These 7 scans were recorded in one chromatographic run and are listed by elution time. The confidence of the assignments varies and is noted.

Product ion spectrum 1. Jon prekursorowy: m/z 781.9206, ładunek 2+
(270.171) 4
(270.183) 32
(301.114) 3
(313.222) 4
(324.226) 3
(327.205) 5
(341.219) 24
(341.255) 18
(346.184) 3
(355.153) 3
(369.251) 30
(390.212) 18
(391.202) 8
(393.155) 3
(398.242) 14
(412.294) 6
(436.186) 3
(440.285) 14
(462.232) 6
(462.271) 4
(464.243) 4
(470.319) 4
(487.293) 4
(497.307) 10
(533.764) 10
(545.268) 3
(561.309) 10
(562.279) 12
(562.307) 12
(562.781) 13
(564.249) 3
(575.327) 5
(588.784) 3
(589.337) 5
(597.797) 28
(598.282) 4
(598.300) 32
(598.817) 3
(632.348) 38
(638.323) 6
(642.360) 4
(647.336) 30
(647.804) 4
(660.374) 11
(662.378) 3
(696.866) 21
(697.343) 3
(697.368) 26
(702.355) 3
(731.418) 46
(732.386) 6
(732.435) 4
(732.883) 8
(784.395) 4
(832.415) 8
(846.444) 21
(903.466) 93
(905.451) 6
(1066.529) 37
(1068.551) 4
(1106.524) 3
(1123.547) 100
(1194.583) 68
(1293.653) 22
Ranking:
#1 VAVVAGYGDVGK[Carbamidomethyl]GSAR, likely
Peak labels: {"390.212": "y4", "575.327": "y5", "632.348": "y6", "731.418": "y7", "846.444": "y8", "903.466": "y9", "1066.529": "y10", "533.764": "y10 2+", "1123.547": "y11", "562.279": "y11 2+", "1194.583": "y12", "597.797": "y12 2+", "1293.653": "y13", "647.336": "y13 2+", "696.866": "y14 2+", "732.386": "y15 2+", "270.183": "b3", "369.251": "b4", "440.285": "b5", "497.307": "b6", "660.374": "b7", "832.415": "b9", "1106.524": "y11-NH3", "588.784": "y12-H2O 2+", "638.323": "y13-H2O 2+", "642.360": "b7-H2O", "341.255": "a4", "412.294": "a5", "327.205": "int VVAG", "341.219": "int AVVA", "562.781": "y11 2+ isotope", "598.300": "y12 2+ isotope", "697.368": "y14 2+ isotope", "732.883": "y15 2+ isotope"}

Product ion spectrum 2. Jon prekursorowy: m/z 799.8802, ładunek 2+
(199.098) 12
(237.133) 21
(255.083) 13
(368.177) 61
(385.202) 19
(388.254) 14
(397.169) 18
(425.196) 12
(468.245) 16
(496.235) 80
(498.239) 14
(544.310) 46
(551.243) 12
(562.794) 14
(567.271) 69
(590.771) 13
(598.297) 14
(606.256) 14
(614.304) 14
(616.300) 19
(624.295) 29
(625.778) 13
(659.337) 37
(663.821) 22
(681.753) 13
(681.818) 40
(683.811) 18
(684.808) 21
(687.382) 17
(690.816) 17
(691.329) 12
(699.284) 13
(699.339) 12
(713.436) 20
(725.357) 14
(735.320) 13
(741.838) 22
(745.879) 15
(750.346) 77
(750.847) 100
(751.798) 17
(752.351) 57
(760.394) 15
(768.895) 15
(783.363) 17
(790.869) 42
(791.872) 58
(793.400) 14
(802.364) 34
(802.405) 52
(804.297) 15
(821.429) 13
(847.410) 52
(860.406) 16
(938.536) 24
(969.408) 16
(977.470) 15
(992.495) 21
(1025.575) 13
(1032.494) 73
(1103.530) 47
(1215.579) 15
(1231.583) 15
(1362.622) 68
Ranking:
#1 VHMQAGQC[Carbamidomethyl]GNQIGAK, near certain
Modifications: carbamidomethylation on C8
Chemical formula: C64H107N23O21S2
Monoisotopic mass: 1597.7453 Da
Backbone bonds with an ion: 10 of 14
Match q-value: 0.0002
Termini: one end was not made by the enzyme
Peak labels: {"388.254": "y4", "687.382": "y7", "847.410": "y8", "1032.494": "y10", "1103.530": "y11", "1231.583": "y12", "616.300": "y12 2+", "1362.622": "y13", "681.818": "y13 2+", "750.346": "y14 2+", "237.133": "b2", "368.177": "b3", "496.235": "b4", "567.271": "b5", "624.295": "b6", "752.351": "b7", "969.408": "b9", "606.256": "b11 2+", "741.838": "y14-NH3 2+", "735.320": "b7-NH3", "790.869": "prec-H2O 2+", "397.169": "int HMQ", "750.847": "y14 2+ isotope"}

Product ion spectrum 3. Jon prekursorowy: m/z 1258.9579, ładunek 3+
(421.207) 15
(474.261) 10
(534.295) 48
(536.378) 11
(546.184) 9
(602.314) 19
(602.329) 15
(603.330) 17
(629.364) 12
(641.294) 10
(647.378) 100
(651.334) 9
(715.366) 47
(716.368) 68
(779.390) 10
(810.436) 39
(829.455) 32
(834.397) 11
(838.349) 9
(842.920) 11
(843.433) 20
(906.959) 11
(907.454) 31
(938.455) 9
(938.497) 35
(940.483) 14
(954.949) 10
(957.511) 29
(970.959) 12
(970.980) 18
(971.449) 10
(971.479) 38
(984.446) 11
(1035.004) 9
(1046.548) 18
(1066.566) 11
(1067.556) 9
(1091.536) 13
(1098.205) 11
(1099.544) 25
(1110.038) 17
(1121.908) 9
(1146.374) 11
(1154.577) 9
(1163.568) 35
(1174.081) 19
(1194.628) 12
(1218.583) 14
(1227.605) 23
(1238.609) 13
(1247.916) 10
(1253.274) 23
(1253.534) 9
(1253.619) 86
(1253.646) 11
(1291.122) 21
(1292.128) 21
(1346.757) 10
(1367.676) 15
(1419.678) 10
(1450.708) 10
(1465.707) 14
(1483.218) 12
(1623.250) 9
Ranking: no reliable match

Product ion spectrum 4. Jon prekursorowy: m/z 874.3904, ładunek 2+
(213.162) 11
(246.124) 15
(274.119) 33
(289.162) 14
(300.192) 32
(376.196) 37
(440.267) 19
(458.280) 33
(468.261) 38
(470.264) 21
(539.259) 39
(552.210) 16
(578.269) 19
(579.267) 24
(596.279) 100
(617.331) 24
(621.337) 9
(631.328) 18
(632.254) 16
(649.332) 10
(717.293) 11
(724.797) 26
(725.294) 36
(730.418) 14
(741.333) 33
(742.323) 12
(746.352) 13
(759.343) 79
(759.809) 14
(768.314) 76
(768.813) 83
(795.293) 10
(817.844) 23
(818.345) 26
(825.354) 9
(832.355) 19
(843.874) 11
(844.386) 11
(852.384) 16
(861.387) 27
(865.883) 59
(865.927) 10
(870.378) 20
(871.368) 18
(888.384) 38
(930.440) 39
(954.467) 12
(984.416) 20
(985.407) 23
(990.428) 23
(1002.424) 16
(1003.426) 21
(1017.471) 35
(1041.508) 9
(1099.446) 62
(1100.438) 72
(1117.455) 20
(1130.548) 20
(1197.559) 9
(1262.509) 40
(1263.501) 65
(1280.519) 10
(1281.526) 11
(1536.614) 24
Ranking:
#1 LVSWYD[Dehydrated]NEYGYSNR, very likely
Modifications: dehydration on D6
Chemical formula: C80H106N20O25
Monoisotopic mass: 1746.7638 Da
Backbone bonds with an ion: 12 of 13
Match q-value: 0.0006
Peak labels: {"289.162": "y2", "376.196": "y3", "539.259": "y4", "596.279": "y5", "759.343": "y6", "888.384": "y7", "1002.424": "y8", "1099.446": "y9", "1262.509": "y10", "724.797": "y11 2+", "768.314": "y12 2+", "817.844": "y13 2+", "213.162": "b2", "300.192": "b3", "649.332": "b5", "746.352": "b6", "578.269": "y5-H2O", "741.333": "y6-H2O", "870.378": "y7-H2O", "984.416": "y8-H2O", "985.407": "y8-NH3", "468.261": "b4-H2O", "631.328": "b5-H2O", "621.337": "a5", "865.883": "prec-NH3 2+", "246.124": "int SW-CO", "274.119": "int SW", "725.294": "y11 2+ isotope", "768.813": "y12 2+ isotope", "818.345": "y13 2+ isotope"}

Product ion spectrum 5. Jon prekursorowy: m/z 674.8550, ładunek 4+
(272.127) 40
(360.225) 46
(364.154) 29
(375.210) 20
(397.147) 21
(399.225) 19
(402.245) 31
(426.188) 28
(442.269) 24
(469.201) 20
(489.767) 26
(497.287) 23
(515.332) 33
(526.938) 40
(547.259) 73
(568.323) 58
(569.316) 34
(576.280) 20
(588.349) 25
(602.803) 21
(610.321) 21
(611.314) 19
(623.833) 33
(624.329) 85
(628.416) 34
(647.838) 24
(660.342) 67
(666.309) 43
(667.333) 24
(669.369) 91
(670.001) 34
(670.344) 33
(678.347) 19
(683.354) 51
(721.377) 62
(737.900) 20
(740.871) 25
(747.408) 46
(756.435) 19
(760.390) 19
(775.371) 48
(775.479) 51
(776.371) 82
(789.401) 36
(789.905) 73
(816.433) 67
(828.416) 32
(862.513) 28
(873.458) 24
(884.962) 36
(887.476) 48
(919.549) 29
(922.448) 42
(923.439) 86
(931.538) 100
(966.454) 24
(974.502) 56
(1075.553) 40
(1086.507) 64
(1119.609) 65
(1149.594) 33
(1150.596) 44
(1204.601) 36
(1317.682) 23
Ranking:
#1 GKE[Methyl]LADKYSLPYIETSAFTAHNVK, toss-up
#2 GK[Methyl]ELADKYSLPYIETSAFTAHNVK, long shot
#3 GKELAD[Methyl]KYSLPYIETSAFTAHNVK, long shot
Peak labels under the best match: {"360.225": "y3", "497.287": "y4", "568.323": "y5", "669.369": "y6", "816.433": "y7", "887.476": "y8", "974.502": "y9", "1075.553": "y10", "1204.601": "y11", "602.803": "y11 2+", "1317.682": "y12", "740.871": "y13 2+", "789.401": "y14 2+", "442.269": "b4", "756.435": "b7", "1119.609": "b10", "610.321": "b6-H2O", "611.314": "b6-NH3", "737.900": "b13-H2O 2+", "670.344": "prec-H2O 4+"}

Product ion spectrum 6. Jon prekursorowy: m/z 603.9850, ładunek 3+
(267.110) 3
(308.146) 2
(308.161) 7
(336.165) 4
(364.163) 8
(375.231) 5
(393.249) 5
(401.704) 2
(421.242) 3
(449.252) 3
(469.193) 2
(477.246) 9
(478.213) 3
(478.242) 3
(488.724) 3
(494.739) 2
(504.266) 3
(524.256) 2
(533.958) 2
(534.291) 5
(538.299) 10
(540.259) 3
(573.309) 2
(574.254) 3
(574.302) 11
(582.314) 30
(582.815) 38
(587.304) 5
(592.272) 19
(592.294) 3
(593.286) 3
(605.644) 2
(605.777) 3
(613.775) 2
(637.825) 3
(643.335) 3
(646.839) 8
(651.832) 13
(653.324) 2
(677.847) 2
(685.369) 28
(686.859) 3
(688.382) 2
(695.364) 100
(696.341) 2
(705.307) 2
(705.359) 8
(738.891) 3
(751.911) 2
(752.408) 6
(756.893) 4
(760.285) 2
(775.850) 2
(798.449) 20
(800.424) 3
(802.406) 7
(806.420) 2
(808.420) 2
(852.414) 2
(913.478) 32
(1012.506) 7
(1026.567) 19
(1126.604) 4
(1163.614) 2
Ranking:
#1 [Glu->pyro-Glu]-EVPIPEHIDIFYLSR, likely
Peak labels: {"375.231": "y3", "538.299": "y4", "685.369": "y5", "798.449": "y6", "913.478": "y7", "1026.567": "y8", "1163.614": "y9", "582.314": "y9 2+", "646.839": "y10 2+", "695.364": "y11 2+", "751.911": "y12 2+", "800.424": "y13 2+", "533.958": "y13 3+", "308.161": "b3", "421.242": "b4", "449.252": "b8 2+", "1012.506": "b9", "573.309": "y9-H2O 2+", "637.825": "y10-H2O 2+", "686.859": "y11-NH3 2+", "393.249": "a4", "267.110": "int EH", "364.163": "int PEH", "477.246": "int IPEH", "574.302": "int PIPEH", "592.272": "int PEHID", "705.359": "int PEHIDI", "582.815": "y9 2+ isotope"}

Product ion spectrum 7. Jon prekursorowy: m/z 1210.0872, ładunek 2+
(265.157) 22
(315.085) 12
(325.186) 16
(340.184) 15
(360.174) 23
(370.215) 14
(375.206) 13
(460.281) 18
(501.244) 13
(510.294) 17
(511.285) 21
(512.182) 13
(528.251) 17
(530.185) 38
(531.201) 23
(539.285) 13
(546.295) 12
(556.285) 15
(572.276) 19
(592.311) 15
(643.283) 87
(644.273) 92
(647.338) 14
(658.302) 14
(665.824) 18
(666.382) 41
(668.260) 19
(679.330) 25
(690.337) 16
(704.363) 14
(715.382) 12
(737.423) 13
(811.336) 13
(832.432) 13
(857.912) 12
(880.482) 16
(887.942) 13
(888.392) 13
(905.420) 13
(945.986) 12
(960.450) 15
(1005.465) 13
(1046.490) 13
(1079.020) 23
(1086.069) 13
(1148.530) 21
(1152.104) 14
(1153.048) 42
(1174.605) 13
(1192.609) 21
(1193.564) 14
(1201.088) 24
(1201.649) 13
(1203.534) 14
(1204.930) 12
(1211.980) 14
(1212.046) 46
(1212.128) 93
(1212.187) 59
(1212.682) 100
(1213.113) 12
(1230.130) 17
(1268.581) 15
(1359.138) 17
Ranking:
#1 LPNGM[Oxidation]DPFTSAPLYC[Carbamidomethyl]AGVTVYK as its M+2 isotope, toss-up
Peak labels: {"510.294": "y4", "666.382": "y6", "737.423": "y7", "325.186": "b3", "644.273": "b6", "888.392": "b8"}

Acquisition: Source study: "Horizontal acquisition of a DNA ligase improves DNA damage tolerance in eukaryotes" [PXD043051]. The sample was taken from Adineta vaga. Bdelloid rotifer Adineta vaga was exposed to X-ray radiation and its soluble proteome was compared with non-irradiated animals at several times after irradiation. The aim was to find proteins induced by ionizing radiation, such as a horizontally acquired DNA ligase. Conditions of this sample: material: whole animal soluble protein extract. Protease for the digest: trypsin. The instrument used was timsTOF Pro.